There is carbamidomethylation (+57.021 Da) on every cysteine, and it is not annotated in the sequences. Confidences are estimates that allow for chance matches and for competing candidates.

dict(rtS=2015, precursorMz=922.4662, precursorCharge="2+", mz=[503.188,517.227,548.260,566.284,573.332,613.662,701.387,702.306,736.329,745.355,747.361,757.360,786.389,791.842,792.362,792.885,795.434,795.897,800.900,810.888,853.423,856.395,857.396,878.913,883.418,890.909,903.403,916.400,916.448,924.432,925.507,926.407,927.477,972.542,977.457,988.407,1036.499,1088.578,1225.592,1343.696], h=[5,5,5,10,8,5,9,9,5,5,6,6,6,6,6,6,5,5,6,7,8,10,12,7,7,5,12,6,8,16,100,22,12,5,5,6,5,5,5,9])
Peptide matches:
* LQMQQQDSAIQNLQAK, probability 90%
Modified residues: none | Error: -4.3 ppm | Observed mass: 1842.918 Da
Identified fragments: y6 at 701.387, y12 at 1343.696, y5 at 573.332, b6 at 757.360, y14-H2O++ at 792.885, y9 at 972.542

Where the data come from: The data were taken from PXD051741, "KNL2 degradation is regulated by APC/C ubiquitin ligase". Sample organism: Arabidopsis thaliana. Experimental condition: extract: IgG bead affinity purification, in-gel tryptic digest. Cleaved with trypsin. Spectra from maXis.